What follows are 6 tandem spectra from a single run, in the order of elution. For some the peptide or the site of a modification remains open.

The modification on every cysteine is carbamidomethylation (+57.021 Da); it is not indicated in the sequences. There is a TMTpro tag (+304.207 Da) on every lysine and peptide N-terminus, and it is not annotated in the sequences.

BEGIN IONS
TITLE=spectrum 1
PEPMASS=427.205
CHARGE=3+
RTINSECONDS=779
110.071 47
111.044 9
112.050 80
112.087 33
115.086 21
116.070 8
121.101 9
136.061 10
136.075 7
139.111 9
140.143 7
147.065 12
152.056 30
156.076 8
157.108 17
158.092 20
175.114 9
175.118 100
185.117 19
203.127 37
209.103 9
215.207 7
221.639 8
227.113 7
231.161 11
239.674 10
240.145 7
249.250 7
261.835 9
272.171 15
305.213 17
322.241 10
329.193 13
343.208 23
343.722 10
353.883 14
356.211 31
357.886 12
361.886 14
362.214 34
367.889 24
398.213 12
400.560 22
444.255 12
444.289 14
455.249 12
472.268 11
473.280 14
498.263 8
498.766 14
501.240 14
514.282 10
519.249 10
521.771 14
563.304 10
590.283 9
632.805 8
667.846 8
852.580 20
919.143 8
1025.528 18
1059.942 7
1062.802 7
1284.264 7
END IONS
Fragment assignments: none
Candidate sequences: unidentified

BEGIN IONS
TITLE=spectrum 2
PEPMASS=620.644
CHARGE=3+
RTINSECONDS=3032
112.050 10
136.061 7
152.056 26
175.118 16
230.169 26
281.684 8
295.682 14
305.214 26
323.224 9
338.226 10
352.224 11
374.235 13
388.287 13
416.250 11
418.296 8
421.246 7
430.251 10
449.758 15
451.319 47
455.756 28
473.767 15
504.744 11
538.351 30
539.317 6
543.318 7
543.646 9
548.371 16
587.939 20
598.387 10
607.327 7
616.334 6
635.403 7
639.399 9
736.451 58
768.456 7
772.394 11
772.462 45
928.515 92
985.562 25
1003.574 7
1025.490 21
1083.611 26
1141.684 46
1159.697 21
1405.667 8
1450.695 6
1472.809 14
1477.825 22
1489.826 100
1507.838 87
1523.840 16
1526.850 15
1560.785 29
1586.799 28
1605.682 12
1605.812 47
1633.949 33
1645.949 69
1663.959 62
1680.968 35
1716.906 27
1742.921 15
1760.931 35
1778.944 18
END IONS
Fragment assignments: {"y1 +K": 451.319, "y2 +S": 538.351, "y3 +T": 639.399, "y4 +P": 736.451, "b2++ +RE": 295.682, "b3++ +I": 352.224, "b4-H2O": 772.462, "b5-H3PO4++": 430.251, "cleaved tag": 305.214}
Candidate sequences:
  REISS[Phospho]S[Phospho]PTSK, 45%
  REIS[Phospho]SS[Phospho]PTSK, 45%
The doubt is over which residue is modified.
Protein: Serine/arginine repetitive matrix protein 2 (Srrm2, Q8BTI8)

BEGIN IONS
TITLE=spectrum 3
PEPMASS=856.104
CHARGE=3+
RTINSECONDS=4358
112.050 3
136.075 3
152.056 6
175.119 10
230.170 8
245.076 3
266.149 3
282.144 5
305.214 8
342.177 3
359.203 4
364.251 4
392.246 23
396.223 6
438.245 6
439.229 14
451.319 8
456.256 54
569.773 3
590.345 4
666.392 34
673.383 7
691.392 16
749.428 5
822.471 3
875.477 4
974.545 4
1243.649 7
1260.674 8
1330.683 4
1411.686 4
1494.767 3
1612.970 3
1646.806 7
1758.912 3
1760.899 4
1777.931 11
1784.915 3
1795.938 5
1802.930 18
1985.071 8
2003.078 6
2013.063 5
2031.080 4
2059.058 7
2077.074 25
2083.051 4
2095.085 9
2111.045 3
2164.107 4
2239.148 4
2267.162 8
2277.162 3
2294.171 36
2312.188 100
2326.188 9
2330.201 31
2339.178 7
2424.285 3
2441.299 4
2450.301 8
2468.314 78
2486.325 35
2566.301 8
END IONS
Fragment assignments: {"y1 +R": 175.119, "y3 +PS": 359.203, "y4 +P": 456.256, "y6 +PI": 666.392, "b1 +S": 392.246, "b3 +PT": 590.345, "b4 +T": 691.392, "b6 +PS": 875.477, "b7 +V": 974.545, "b17": 2111.045, "y3-NH3": 342.177, "y4-H2O": 438.245, "y4-NH3": 439.229, "y7-H3PO4": 749.428, "y12-H3PO4": 1260.674, "y14-H3PO4": 1494.767, "y17-H3PO4": 1777.931, "y20-H3PO4": 2077.074, "b4-H2O": 673.383, "b15-H3PO4": 1802.930, "b17-H3PO4": 2013.063, "a1": 364.251, "a17": 2083.051, "parent": 2566.301, "internal PPS": 282.144, "cleaved tag": 305.214}
Candidate sequences:
  SPTTPSVFSPSGNRT[Phospho]PIPPSR, 95%
Formula: C103[13C]7H178N29[15N]2O37P
Theoretical neutral mass: 2565.2913 Da
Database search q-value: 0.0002
Protein: Negative elongation factor A (Nelfa, Q8BG30)

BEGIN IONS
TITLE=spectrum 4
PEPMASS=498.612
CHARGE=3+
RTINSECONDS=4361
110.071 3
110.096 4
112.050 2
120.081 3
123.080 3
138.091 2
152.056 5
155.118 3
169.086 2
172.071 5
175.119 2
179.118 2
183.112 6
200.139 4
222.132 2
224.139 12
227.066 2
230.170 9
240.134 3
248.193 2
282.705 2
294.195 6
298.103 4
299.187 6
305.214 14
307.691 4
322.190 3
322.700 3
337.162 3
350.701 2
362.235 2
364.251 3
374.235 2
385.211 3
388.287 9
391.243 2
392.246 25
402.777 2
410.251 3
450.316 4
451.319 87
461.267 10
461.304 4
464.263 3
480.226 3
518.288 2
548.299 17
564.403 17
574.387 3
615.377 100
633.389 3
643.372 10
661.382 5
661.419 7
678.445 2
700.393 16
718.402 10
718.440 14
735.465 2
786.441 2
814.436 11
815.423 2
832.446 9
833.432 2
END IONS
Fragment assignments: {"y1 +K": 451.319, "y2 +L": 564.403, "y2++": 282.705, "y3 +N": 678.445, "y4 +G": 735.465, "b1 +S": 392.246, "y3-NH3": 661.419, "y4-NH3": 718.440, "b2-H3PO4": 461.267, "b3-H3PO4": 548.299, "b4-H3PO4": 661.382, "b5-H3PO4": 718.402, "b6-H3PO4": 832.446, "a1": 364.251, "internal GN": 172.071, "cleaved tag": 305.214}
Candidate sequences:
  SS[Phospho]SLGNLK, 60%
  SSS[Phospho]LGNLK, 35%
The doubt is over which residue is modified.
Protein: Liprin-beta-1 (Ppfibp1, Q8C8U0)

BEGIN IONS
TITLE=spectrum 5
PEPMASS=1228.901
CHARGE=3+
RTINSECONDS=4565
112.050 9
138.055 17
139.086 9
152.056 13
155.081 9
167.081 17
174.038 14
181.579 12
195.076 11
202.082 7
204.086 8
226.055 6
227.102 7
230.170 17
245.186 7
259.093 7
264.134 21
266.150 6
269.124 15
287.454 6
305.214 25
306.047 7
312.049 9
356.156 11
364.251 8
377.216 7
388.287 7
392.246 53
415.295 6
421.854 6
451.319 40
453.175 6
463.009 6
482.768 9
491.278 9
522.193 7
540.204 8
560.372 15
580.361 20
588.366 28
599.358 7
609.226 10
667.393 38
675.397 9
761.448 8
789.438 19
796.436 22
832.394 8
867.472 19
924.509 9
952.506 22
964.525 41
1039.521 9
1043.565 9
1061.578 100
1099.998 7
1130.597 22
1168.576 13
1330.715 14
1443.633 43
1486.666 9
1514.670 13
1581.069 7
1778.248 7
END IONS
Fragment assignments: {"y1 +K": 451.319, "y2 +E": 580.361, "y3 +S": 667.393, "y4 +E": 796.436, "y5 +A": 867.472, "y6 +P": 964.525, "y6++": 482.768, "y7 +P": 1061.578, "b1 +S": 392.246, "b3 +PV": 588.366, "b4 +S": 675.397, "b5 +N": 789.438, "b6 +Y": 952.506, "b8 +SE": 1168.576, "b10 +CD": 1443.633, "b11 +A": 1514.670, "y7-H2O": 1043.565, "y8-H3PO4": 1130.597, "y10-H3PO4": 1330.715, "a1": 364.251, "a3": 560.372, "a5": 761.448, "a6": 924.509, "internal PG": 155.081, "internal SN": 202.082, "internal PPA": 266.150, "internal PGN": 269.124, "internal PGNS": 356.156, "cleaved tag": 305.214}
Candidate sequences:
  SPVSNYSECDAPGNSNSSVSIS[Phospho]PPAESEK, 98%
Formula: C138[13C]14H241N36[15N]4O61PS
Theoretical neutral mass: 3683.6795 Da
Protein: MKIAA3013 protein (Scaf11, Q6ZPE9)

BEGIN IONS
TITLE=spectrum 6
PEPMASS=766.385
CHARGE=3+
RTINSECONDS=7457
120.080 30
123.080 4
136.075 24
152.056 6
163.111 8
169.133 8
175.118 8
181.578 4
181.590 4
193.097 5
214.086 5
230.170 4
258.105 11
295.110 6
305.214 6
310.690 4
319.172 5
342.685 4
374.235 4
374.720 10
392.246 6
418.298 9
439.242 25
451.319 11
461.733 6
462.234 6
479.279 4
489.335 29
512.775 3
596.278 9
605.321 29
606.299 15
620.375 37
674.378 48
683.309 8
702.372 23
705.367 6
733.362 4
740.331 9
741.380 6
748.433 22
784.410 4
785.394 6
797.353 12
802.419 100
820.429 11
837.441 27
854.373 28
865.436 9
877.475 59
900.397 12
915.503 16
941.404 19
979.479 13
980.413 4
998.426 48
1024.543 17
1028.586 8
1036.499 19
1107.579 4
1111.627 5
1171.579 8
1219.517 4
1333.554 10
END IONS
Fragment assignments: {"y1 +R": 175.118, "y8": 900.397, "b1 +L": 418.298, "b2 +A": 489.335, "b3 +M": 620.375, "b4 +Q": 748.433, "b5 +E": 877.475, "b6 +F": 1024.543, "b7 +M[Oxidation]": 1171.579, "y6-H3PO4": 606.299, "y7-H3PO4": 705.367, "y8-H3PO4": 802.419, "y9-H3PO4": 915.503, "y10-H3PO4": 1028.586, "b7-CH4SO": 1107.579, "internal FM[Oxidation]": 295.110, "immonium F": 120.080, "cleaved tag": 305.214}
Candidate sequences:
  LAMQEFM[Oxidation]ILPVGAS[Phospho]SFR, 55%
  LAMQEFM[Oxidation]ILPVGASS[Phospho]FR, 40%
The doubt is over which residue is modified.

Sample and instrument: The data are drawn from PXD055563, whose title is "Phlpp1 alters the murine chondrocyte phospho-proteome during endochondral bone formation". The sample was obtained from Mus musculus. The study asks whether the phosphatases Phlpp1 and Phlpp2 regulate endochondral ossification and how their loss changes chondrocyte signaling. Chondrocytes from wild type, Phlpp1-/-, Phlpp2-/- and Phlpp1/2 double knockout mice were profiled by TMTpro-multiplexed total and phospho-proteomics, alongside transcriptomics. Conditions of this sample: material: chondrocytes; extract: phosphopeptide enriched (Fe-NTA); fraction: 01. The digestion used trypsin. Spectrometer: Orbitrap Fusion Lumos.